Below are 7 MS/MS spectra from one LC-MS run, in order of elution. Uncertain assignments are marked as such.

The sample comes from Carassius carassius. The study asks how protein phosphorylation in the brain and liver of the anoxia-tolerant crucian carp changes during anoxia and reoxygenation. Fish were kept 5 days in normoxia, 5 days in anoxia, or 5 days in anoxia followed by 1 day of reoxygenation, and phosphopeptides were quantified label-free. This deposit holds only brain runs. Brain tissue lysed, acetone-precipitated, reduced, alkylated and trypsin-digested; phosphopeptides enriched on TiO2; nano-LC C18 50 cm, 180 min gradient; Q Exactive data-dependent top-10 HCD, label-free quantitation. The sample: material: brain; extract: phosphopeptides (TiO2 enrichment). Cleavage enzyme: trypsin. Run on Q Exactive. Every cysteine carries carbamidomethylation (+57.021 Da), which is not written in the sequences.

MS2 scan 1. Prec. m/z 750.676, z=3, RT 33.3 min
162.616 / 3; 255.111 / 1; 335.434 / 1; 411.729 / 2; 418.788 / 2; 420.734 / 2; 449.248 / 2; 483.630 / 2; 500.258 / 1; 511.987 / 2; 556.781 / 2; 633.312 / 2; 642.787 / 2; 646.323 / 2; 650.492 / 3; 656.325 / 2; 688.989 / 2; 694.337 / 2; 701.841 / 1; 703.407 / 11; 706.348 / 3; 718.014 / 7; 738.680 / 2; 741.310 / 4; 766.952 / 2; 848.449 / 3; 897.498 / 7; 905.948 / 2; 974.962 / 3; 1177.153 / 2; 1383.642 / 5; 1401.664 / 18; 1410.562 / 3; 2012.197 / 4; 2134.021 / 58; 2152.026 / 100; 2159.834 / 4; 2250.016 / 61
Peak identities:
* 703.407 = y6
* 420.734 = y7²⁺
* 897.498 = y8
* 449.248 = y8²⁺
* 848.449 = y15²⁺
* 905.948 = y16²⁺
* 1410.562 = b13
* 411.729 = y7-H2O²⁺
* 255.111 = b3-H2O
* 718.014 = p-H3PO4³⁺
* 2250.016 = p
Candidates: {"ANSS(+79.97)DSERSPELGHSTQVLR": "about even, 45%", "ANS(+79.97)SDSERSPELGHSTQVLR": "about even, 40%"}
Too few site-determining ions to place the modification firmly.

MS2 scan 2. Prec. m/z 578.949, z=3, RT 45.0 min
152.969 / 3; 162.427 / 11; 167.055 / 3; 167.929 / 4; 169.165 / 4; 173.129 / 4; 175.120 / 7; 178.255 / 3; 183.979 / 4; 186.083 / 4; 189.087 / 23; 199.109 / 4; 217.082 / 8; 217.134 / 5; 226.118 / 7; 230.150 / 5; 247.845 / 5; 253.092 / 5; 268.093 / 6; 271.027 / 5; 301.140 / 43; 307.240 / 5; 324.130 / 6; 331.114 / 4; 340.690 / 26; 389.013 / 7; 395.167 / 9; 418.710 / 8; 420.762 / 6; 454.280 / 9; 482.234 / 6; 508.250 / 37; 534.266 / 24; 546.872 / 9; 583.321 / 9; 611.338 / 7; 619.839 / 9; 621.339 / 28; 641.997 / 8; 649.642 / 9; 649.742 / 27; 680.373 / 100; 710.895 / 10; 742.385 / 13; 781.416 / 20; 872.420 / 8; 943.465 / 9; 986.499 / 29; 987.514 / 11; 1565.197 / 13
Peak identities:
* 454.280 = y4
* 583.321 = y5
* 680.373 = y6
* 340.690 = y6²⁺
* 781.416 = y7
* 619.839 = y11²⁺
* 217.082 = b2
* 710.895 = y13-H3PO4²⁺
* 189.087 = a2
* 534.266 = internal PEAHV
Candidates: {"DTS(+79.97)LDTKLTPEAHVK": "highly likely, 85%", "anything else": "less likely, 15%"}

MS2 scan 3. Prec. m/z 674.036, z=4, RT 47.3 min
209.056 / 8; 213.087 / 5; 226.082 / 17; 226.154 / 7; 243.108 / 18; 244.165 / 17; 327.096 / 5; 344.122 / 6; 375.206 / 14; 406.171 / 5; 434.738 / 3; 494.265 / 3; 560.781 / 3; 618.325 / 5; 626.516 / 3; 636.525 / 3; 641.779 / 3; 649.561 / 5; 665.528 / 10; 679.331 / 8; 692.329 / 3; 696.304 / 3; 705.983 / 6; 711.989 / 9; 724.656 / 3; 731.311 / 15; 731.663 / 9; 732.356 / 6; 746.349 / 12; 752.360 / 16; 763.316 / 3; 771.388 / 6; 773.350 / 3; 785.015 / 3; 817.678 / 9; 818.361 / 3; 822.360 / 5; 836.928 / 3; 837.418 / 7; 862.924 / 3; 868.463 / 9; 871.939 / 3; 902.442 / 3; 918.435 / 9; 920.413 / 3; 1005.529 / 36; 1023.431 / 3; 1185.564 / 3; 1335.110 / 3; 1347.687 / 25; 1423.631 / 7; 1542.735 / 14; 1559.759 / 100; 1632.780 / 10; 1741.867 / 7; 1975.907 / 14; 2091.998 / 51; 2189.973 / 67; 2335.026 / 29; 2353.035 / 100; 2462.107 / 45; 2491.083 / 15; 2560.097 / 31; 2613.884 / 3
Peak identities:
* 244.165 = y2
* 375.206 = y3
* 618.325 = y5
* 868.463 = y7
* 434.738 = y7²⁺
* 1005.529 = y8
* 560.781 = y9²⁺
* 1347.687 = y11
* 1559.759 = y13
* 836.928 = y14²⁺
* 920.413 = y15²⁺
* 763.316 = y19³⁺
* 817.678 = y20³⁺
* 243.108 = b2
* 406.171 = b3
* 226.154 = y2-H2O
* 494.265 = y8-H2O²⁺
* 1542.735 = y13-NH3
* 771.388 = y13-H2O²⁺
* 1741.867 = y15-H3PO4
* 2189.973 = y19-H3PO4
* 2353.035 = y20-H3PO4
* 226.082 = b2-NH3
* 213.087 = internal PD
Candidates: {"NQYGS(+79.97)SHS(+79.97)LPDVQDHHIKDMPK": "about even, 50%", "NQYGSS(+79.97)HS(+79.97)LPDVQDHHIKDMPK": "less likely, 30%", "NQYGS(+79.97)S(+79.97)HSLPDVQDHHIKDMPK": "less likely, 15%"}
Too few site-determining ions to place the modification firmly.

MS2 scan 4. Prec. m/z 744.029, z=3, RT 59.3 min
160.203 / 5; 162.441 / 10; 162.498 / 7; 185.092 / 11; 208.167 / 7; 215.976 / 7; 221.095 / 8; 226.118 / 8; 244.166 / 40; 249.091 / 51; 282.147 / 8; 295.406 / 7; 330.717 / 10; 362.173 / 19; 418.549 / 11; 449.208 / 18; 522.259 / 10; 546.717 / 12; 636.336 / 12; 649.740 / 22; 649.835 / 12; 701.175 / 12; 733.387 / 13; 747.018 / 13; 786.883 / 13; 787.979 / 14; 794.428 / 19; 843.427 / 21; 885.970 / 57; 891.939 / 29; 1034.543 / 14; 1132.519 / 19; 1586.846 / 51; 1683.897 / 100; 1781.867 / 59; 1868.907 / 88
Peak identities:
* 244.166 = y2
* 1132.519 = y10
* 1781.867 = y16
* 1868.907 = y17
* 249.091 = b2
* 362.173 = b3
* 449.208 = b4
* 636.336 = y6-H3PO4
* 1034.543 = y10-H3PO4
* 1586.846 = y15-H3PO4
* 1683.897 = y16-H3PO4
* 885.970 = y17-H3PO4²⁺
* 185.092 = b2-CH4SO
* 221.095 = a2
* 282.147 = internal SPP
* 522.259 = internal PPPET
Candidates: {"M(+15.99)TISPPPETKPTLSPS(+79.97)PEPK": "about even, 60%", "M(+15.99)TISPPPETKPTLS(+79.97)PSPEPK": "less likely, 30%"}
Too few site-determining ions to place the modification firmly.

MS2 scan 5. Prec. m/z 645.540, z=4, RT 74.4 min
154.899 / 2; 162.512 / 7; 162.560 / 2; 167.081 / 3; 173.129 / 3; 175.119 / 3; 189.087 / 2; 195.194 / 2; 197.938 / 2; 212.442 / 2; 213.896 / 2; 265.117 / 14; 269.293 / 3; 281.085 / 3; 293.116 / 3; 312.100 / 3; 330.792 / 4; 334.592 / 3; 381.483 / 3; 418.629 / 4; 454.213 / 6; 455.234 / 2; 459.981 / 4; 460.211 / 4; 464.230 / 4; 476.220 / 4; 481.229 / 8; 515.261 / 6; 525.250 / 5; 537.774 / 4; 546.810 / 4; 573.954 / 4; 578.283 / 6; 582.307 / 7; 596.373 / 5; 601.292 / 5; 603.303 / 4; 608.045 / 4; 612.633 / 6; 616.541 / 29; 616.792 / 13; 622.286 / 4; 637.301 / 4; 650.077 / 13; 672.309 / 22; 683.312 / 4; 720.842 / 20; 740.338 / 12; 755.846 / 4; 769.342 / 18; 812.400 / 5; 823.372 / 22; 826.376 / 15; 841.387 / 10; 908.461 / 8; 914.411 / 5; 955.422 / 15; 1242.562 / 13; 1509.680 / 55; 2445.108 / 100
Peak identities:
* 454.213 = y3
* 582.307 = y4
* 826.376 = y6
* 955.422 = y7
* 1242.562 = y10
* 672.309 = y11²⁺
* 720.842 = y12²⁺
* 293.116 = b2
* 1509.680 = y13-H3PO4
* 525.250 = b4-H2O
* 683.312 = b6-H2O
* 740.338 = b7-H2O
* 841.387 = b8-H2O
* 265.117 = a2
Candidates: {"EYLHSAGTIS(+79.97)PTSSLEEDKCFK": "about even, 45%", "EYLHS(+79.97)AGTISPTSSLEEDKCFK": "less likely, 35%", "EYLHSAGT(+79.97)ISPTSSLEEDKCFK": "less likely, 10%"}
Too few site-determining ions to place the modification firmly.

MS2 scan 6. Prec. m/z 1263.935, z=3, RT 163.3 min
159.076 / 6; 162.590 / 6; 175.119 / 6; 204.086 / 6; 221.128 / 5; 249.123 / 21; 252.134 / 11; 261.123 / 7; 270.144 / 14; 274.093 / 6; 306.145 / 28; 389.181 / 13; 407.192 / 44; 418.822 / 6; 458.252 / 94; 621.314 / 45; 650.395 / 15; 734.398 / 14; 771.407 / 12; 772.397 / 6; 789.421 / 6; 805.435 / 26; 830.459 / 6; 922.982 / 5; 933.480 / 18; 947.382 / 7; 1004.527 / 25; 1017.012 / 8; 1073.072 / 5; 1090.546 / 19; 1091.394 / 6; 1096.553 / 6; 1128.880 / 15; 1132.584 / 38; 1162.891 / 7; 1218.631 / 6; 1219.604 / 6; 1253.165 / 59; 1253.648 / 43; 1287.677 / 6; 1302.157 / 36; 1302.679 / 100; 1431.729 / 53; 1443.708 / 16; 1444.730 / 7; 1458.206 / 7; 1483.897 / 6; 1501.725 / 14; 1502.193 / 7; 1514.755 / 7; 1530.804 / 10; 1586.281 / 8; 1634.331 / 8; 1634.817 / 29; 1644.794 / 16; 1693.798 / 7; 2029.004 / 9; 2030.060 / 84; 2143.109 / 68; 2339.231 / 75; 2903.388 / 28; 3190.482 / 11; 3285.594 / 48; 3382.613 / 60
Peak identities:
* 175.119 = y1
* 458.252 = y3
* 621.314 = y4
* 734.398 = y5
* 805.435 = y6
* 1004.527 = y8
* 1132.584 = y9
* 1302.679 = y11
* 1431.729 = y12
* 1530.804 = y13
* 922.982 = y16²⁺
* 2030.060 = y18
* 2143.109 = y19
* 2339.231 = y21
* 1253.648 = y22²⁺
* 1302.157 = y23²⁺
* 159.076 = b2
* 306.145 = b3
* 407.192 = b4
* 789.421 = b8
* 933.480 = b10
* 1253.165 = y23-H3PO4²⁺
* 2903.388 = y27-H3PO4
* 3285.594 = y31-H3PO4
* 389.181 = b4-H2O
* 771.407 = b8-H2O
* 221.128 = internal FT-CO
* 249.123 = internal FT
* 252.134 = internal TPA-H2O
* 261.123 = internal YP
* 270.144 = internal TPA
Candidates: {"SAFTPATLSGSS(+79.97)PS(+79.97)PVLGQGEKVEGLQAQALYPWR": "about even, 60%", "SAFTPATLS(+79.97)GSSPS(+79.97)PVLGQGEKVEGLQAQALYPWR": "less likely, 15%", "SAFTPATLSGS(+79.97)SPS(+79.97)PVLGQGEKVEGLQAQALYPWR": "less likely, 10%", "SAFTPAT(+79.97)LSGSSPS(+79.97)PVLGQGEKVEGLQAQALYPWR": "less likely, 10%"}
Too few site-determining ions to place the modification firmly.

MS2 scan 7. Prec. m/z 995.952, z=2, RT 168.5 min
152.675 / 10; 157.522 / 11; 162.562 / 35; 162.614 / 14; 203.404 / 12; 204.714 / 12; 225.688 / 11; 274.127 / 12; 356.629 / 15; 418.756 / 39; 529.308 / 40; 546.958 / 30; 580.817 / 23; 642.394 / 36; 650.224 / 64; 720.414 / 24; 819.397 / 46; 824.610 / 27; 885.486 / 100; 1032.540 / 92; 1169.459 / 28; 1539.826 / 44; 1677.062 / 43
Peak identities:
* 529.308 = y5
* 642.394 = y6
* 885.486 = y9
* 1032.540 = y10
* 819.397 = y15²⁺
* 1539.826 = y15-H3PO4
Candidates: {"ATT(+79.97)PS(+79.97)LDLFGADLPAVSR": "more likely than not, 80%", "AT(+79.97)TPS(+79.97)LDLFGADLPAVSR": "less likely, 10%"}
Too few site-determining ions to place the modification firmly.